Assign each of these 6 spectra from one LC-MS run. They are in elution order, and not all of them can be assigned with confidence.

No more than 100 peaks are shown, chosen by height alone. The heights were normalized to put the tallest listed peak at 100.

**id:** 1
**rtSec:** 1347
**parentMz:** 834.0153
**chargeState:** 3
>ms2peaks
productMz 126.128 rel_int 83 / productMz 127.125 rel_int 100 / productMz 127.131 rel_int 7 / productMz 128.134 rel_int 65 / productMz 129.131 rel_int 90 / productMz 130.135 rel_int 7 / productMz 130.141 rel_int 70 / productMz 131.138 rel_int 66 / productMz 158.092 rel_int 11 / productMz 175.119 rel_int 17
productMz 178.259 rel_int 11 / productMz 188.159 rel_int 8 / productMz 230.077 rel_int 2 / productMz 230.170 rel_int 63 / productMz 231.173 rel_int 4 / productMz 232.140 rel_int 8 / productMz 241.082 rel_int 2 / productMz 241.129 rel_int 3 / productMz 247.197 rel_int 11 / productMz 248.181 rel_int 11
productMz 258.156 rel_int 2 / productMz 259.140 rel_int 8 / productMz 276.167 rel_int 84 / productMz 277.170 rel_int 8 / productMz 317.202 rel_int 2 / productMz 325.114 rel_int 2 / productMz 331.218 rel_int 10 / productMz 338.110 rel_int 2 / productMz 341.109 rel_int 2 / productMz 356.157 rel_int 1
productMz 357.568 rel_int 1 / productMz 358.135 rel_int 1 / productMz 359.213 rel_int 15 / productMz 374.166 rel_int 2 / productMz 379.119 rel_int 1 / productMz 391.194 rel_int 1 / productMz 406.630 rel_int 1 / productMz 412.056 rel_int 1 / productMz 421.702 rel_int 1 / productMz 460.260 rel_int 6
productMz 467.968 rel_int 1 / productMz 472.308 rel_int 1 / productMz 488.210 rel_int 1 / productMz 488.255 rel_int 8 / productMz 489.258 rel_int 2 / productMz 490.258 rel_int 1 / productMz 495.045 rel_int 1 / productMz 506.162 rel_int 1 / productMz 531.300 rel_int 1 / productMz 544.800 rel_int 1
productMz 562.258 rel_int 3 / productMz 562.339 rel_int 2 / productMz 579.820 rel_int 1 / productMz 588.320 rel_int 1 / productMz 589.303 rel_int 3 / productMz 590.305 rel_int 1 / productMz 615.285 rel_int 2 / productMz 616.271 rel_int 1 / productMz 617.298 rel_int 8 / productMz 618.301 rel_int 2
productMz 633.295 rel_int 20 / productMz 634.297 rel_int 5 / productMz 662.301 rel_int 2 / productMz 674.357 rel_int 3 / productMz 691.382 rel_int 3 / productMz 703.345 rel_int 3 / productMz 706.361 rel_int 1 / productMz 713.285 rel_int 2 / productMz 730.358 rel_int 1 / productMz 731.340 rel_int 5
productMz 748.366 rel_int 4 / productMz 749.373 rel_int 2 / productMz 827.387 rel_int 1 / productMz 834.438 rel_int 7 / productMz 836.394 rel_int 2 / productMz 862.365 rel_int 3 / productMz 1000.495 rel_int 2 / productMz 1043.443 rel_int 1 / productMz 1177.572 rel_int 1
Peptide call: (tmt)-EEENK(tmt)SS(ph)S(ph)EGGDAGNDTR [moderate]; (tmt)-EEENK(tmt)S(ph)S(ph)SEGGDAGNDTR [very weak]; (tmt)-EEENK(tmt)S(ph)SS(ph)EGGDAGNDTR [very weak]
Annotation (best match): y1 = 175.119; y2 = 276.167; y3 = 391.194; y5 = 562.258; y6 = 633.295; y9 = 862.365; b1 = 359.213; b2 = 488.255; b3 = 617.298; b4 = 731.340; b5^2 = 544.800; b6^2 = 588.320; y1-17 = 158.092; y2-18 = 258.156; y2-17 = 259.140; y3-17 = 374.166; y4-17 = 488.210; y6-18 = 615.285; y6-17 = 616.271; a1 = 331.218; a2 = 460.260; a3 = 589.303; a4 = 703.345; int ND = 230.077; int DAGN = 358.135; int NK(tmt) = 472.308; tag ion = 230.170; tag reporter = 126.128; tag reporter = 127.125; tag reporter = 127.131; tag reporter = 128.134; tag reporter = 129.131; tag reporter = 130.135; tag reporter = 130.141; tag reporter = 131.138; tag ion+i = 231.173; y2+i = 277.170; b2+i = 489.258; a3+i = 590.305; b3+i = 618.301; y6+i = 634.297

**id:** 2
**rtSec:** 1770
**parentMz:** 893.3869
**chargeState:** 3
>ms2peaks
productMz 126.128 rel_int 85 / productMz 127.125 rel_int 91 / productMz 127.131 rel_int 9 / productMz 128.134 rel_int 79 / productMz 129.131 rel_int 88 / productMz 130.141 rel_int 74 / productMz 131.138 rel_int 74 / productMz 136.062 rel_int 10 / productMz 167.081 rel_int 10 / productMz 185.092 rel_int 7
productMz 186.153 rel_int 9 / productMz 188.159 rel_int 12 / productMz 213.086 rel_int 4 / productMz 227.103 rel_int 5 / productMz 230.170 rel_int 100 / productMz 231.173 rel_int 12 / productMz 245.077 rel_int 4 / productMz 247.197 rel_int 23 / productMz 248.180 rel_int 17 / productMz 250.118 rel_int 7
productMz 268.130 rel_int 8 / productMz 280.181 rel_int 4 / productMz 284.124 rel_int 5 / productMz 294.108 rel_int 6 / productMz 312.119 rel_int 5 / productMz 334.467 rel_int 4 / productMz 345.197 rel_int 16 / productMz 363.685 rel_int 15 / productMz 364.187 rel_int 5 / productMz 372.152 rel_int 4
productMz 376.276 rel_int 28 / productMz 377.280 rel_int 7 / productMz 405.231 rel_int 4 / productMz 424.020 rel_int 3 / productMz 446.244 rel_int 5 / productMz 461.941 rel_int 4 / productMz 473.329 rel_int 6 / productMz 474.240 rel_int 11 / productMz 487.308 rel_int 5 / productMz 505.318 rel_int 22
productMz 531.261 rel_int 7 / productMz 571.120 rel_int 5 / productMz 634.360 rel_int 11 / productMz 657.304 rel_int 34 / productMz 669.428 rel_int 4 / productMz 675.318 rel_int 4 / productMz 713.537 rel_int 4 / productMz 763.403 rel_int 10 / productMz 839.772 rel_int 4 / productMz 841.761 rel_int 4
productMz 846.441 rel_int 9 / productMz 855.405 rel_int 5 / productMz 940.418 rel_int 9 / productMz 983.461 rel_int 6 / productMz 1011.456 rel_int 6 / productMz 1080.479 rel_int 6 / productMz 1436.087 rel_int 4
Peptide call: (tmt)-DEGGS(ph)PEGASPSTASEM(ox)EEEK(tmt) [moderate]; (tmt)-DEGGSPEGAS(ph)PSTASEM(ox)EEEK(tmt) [very weak]
Annotation (best match): y1 = 376.276; y2 = 505.318; y3 = 634.360; y4 = 763.403; b1 = 345.197; b2 = 474.240; b3 = 531.261; y2-18 = 487.308; y5-64 = 846.441; b5-98 = 657.304; b8-98 = 940.418; b9-98 = 1011.456; a2 = 446.244; int PEG = 284.124; tag ion = 230.170; tag reporter = 126.128; tag reporter = 127.125; tag reporter = 127.131; tag reporter = 128.134; tag reporter = 129.131; tag reporter = 130.141; tag reporter = 131.138; tag ion+i = 231.173; y1+i = 377.280

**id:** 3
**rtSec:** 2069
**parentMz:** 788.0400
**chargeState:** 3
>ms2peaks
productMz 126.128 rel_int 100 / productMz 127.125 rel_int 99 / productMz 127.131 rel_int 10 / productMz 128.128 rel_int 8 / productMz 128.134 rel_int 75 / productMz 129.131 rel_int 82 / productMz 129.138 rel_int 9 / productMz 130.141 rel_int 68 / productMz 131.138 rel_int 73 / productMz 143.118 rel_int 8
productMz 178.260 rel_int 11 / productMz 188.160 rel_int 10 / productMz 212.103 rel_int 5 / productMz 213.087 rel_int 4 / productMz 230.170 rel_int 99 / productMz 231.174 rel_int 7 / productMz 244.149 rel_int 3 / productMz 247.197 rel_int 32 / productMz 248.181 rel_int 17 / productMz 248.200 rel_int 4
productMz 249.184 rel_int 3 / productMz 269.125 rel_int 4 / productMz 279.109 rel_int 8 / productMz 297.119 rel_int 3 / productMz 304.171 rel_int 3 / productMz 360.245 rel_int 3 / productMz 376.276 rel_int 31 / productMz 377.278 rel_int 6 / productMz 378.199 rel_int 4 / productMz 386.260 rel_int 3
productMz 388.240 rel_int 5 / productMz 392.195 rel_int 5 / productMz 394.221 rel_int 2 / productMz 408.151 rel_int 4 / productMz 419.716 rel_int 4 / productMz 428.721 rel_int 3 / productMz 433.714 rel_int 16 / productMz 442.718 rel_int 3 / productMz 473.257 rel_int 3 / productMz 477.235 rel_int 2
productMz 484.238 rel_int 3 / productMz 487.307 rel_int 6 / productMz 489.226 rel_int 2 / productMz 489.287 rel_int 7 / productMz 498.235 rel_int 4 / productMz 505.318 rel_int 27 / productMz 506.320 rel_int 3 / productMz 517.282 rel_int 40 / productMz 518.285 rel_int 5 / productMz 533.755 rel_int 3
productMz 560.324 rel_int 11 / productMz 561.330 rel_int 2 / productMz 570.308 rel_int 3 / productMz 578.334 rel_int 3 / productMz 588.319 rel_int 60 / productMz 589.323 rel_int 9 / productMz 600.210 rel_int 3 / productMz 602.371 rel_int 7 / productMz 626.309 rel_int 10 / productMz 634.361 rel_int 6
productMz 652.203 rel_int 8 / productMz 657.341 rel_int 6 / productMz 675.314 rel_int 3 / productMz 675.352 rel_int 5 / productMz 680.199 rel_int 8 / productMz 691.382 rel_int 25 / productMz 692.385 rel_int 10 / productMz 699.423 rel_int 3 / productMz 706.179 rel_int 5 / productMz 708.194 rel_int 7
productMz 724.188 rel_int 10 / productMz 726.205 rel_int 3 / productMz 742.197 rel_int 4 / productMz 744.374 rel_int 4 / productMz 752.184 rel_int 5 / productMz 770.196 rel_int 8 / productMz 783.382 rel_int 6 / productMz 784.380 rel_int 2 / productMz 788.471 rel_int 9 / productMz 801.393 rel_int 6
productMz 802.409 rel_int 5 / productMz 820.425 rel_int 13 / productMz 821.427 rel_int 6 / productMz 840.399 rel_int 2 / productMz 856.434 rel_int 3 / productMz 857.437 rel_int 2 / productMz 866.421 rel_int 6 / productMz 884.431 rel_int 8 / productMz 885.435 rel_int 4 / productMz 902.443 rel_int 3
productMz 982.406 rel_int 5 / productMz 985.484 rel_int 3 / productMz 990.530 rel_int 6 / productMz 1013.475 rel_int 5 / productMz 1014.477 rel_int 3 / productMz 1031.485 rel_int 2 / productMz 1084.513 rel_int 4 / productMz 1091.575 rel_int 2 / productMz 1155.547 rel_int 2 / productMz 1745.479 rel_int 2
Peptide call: (tmt)-GTEASS(ph)GTEAATGLEGEEK(tmt) [strong]
Annotation: y1 = 376.276; y2 = 505.318; y3 = 634.361; y4 = 691.382; y5 = 820.425; y7 = 990.530; y8 = 1091.575; b2 = 388.240; b3 = 517.282; b4 = 588.319; b5 = 675.352; y2-18 = 487.307; y5-18 = 802.409; b4-18 = 570.308; b5-18 = 657.341; b6-98 = 744.374; b7-98 = 801.393; b8-98 = 902.443; b8-18 = 982.406; b9-98 = 1031.485; a2 = 360.245; a3 = 489.287; a4 = 560.324; tag ion = 230.170; tag reporter = 126.128; tag reporter = 127.125; tag reporter = 127.131; tag reporter = 128.128; tag reporter = 128.134; tag reporter = 129.131; tag reporter = 129.138; tag reporter = 130.141; tag reporter = 131.138; tag ion+i = 231.174; y1+i = 377.278; y2+i = 506.320; b3+i = 518.285; a4+i = 561.330; b4+i = 589.323; y4+i = 692.385; y5+i = 821.427

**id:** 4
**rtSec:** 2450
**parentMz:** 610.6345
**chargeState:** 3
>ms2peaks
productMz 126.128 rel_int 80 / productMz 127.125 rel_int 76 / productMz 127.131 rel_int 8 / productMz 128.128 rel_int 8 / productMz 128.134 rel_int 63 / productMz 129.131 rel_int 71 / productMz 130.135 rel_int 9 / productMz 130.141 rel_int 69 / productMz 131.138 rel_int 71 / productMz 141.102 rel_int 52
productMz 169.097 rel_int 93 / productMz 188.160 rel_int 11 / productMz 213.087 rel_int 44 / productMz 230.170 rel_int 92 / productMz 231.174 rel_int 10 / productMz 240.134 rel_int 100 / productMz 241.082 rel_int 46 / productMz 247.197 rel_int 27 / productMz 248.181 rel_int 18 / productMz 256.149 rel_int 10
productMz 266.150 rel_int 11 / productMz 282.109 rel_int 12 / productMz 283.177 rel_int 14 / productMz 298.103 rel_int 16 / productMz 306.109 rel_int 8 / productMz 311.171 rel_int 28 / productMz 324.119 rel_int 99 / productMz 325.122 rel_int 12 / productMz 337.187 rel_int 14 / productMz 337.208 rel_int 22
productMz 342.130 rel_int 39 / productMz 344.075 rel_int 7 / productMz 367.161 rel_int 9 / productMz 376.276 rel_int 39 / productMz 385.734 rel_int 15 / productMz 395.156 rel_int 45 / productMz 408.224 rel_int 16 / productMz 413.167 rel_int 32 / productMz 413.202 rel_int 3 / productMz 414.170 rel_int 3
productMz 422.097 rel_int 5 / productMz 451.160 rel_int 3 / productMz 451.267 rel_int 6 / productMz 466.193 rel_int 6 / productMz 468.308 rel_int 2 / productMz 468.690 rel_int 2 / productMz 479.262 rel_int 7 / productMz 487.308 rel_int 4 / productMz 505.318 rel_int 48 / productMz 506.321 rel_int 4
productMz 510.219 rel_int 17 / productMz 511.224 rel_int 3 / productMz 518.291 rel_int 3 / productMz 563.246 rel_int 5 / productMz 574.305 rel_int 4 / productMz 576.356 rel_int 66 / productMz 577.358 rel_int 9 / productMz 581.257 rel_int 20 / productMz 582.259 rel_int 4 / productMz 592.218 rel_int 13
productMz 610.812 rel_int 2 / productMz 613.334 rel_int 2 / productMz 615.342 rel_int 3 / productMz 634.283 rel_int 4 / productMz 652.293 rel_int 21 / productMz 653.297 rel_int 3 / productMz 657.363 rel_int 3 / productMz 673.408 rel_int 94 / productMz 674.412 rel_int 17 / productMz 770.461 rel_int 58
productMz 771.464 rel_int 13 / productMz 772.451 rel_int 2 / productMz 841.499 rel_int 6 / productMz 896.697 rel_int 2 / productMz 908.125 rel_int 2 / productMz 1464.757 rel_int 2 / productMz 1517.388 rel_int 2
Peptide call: (ac)-S(ph)ETAPAAPAAAPPAEK(tmt) [strong]; (ac)-SET(ph)APAAPAAAPPAEK(tmt) [very weak]
Annotation (best match): y1 = 376.276; y2 = 505.318; y3 = 576.356; y4 = 673.408; y4^2 = 337.208; y5 = 770.461; y5^2 = 385.734; y6 = 841.499; y2-18 = 487.308; b2-98 = 241.082; b3-98 = 342.130; b3-18 = 422.097; b4-98 = 413.167; b5-98 = 510.219; b6-98 = 581.257; b7-98 = 652.293; int APA = 240.134; int APP = 266.150; int APAA = 311.171; int PAAP = 337.187; int PAAPA = 408.224; int PAAPAA = 479.262; tag ion = 230.170; tag reporter = 126.128; tag reporter = 127.125; tag reporter = 127.131; tag reporter = 128.128; tag reporter = 128.134; tag reporter = 129.131; tag reporter = 130.135; tag reporter = 130.141; tag reporter = 131.138; tag ion+i = 231.174; b4-98+i = 414.170; y2+i = 506.321; b5-98+i = 511.224; y3+i = 577.358; b6-98+i = 582.259; b7-98+i = 653.297; y4+i = 674.412; y5+i = 771.464

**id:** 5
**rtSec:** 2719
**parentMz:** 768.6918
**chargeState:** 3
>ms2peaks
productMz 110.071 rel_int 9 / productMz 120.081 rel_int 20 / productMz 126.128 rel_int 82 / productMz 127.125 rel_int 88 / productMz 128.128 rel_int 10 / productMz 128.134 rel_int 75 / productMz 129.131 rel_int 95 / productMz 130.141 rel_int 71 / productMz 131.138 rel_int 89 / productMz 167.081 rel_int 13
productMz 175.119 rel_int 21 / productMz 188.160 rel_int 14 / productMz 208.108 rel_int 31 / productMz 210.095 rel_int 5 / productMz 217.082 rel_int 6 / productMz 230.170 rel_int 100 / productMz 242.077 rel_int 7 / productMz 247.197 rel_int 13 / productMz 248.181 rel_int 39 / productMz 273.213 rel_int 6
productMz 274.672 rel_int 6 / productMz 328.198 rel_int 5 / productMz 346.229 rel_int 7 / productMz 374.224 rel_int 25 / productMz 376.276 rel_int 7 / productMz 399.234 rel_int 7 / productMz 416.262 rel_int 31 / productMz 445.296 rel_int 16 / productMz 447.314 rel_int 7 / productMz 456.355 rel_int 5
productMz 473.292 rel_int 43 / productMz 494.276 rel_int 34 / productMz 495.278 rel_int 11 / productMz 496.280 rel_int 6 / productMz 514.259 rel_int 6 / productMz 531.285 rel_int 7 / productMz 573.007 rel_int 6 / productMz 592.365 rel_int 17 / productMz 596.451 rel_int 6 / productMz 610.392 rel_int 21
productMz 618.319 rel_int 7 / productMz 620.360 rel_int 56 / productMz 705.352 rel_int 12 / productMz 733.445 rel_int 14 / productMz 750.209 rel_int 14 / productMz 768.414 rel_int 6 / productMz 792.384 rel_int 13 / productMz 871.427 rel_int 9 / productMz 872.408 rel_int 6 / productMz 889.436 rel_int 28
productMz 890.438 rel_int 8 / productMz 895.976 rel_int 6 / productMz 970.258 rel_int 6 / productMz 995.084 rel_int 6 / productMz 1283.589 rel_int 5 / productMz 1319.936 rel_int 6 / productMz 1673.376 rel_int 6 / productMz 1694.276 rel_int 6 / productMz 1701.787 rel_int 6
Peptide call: (tmt)-GSVFLESDSS(ph)PPSSSDAGLR [weak]; (tmt)-GSVFLES(ph)DSSPPSSSDAGLR [very weak]; (tmt)-GSVFLESDS(ph)SPPSSSDAGLR [very weak]
Annotation (best match): y1 = 175.119; y4 = 416.262; y5 = 531.285; y6 = 618.319; y7 = 705.352; y8 = 792.384; y9 = 889.436; b2 = 374.224; b3 = 473.292; b4 = 620.360; b5 = 733.445; y3-17 = 328.198; y4-17 = 399.234; y5-17 = 514.259; y9-18 = 871.427; y9-17 = 872.408; a2 = 346.229; a3 = 445.296; a4 = 592.365; int ES = 217.082; imm F = 120.081; tag ion = 230.170; tag reporter = 126.128; tag reporter = 127.125; tag reporter = 128.128; tag reporter = 128.134; tag reporter = 129.131; tag reporter = 130.141; tag reporter = 131.138; y9+i = 890.438

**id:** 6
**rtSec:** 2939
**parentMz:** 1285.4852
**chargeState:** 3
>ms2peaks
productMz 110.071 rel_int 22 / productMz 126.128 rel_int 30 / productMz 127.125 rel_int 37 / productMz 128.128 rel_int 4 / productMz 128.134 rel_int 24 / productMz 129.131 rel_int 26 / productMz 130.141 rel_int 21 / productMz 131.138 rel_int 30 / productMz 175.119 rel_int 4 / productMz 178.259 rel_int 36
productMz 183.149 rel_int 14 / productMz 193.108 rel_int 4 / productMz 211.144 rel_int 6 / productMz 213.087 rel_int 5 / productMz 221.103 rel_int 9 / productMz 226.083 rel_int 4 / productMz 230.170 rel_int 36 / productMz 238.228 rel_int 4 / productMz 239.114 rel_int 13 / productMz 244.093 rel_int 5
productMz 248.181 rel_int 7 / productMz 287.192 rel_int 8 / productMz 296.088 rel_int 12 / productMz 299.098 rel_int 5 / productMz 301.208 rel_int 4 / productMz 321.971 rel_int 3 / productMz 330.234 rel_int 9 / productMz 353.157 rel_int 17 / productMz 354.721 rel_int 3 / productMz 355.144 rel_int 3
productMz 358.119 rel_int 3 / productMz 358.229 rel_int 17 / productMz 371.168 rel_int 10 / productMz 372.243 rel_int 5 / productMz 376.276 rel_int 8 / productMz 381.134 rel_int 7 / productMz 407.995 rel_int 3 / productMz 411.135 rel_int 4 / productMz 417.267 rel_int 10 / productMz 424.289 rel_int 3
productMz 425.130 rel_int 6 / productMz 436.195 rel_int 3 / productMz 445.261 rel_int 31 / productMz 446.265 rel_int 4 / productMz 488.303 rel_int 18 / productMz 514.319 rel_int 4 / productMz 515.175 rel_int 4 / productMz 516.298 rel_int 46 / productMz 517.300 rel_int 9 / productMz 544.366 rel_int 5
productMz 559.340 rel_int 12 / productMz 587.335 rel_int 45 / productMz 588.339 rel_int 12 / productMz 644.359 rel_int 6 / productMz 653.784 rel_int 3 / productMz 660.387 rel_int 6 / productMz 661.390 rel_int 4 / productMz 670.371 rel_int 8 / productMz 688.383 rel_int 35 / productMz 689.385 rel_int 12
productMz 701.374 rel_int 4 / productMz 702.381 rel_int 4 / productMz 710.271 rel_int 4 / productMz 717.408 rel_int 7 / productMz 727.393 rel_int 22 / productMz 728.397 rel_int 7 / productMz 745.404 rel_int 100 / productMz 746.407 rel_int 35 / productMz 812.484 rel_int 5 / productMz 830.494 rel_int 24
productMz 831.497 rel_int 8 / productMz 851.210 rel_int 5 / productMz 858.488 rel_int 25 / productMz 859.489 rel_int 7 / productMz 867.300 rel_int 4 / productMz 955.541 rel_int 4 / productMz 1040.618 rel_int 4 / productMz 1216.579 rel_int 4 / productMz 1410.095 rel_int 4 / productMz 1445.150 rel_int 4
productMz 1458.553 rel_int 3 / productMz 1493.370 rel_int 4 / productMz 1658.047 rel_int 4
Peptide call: (tmt)-GASAATGIPLES(ph)DEDSNDNDNDIENENC(cam)M(ox)HT(ph)N [weak]; (tmt)-GASAATGIPLESDEDS(ph)NDNDNDIENENC(cam)M(ox)HT(ph)N [very weak]; (tmt)-GASAATGIPLES(ph)DEDS(ph)NDNDNDIENENC(cam)M(ox)HTN [very weak]
Annotation (best match): b1 = 287.192; b2 = 358.229; b3 = 445.261; b4 = 516.298; b5 = 587.335; b6 = 688.383; b7 = 745.404; b8 = 858.488; b9 = 955.541; y3-98 = 353.157; b6-18 = 670.371; b7-18 = 727.393; a2 = 330.234; a3 = 417.267; a4 = 488.303; a5 = 559.340; a6 = 660.387; a7 = 717.408; a8 = 830.494; int IP-28 = 183.149; int IP = 211.144; int EN-18 = 226.083; int EN = 244.093; imm H = 110.071; tag ion = 230.170; tag reporter = 126.128; tag reporter = 127.125; tag reporter = 128.128; tag reporter = 128.134; tag reporter = 129.131; tag reporter = 130.141; tag reporter = 131.138; b3+i = 446.265; b4+i = 517.300; b5+i = 588.339; a6+i = 661.390; b6+i = 689.385; b7-18+i = 728.397; b7+i = 746.407; a8+i = 831.497; b8+i = 859.489

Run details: The sample was obtained from Homo sapiens. The sample: strain: SGBS; material: preadipocyte cells; extract: TiO2-enriched phosphopeptides; multiplexed conditions: control and GPR146 knockdown, 3 replicates each. The sample was digested using trypsin. Acquisition details: instrument Orbitrap Fusion Lumos, fragmentation HCD.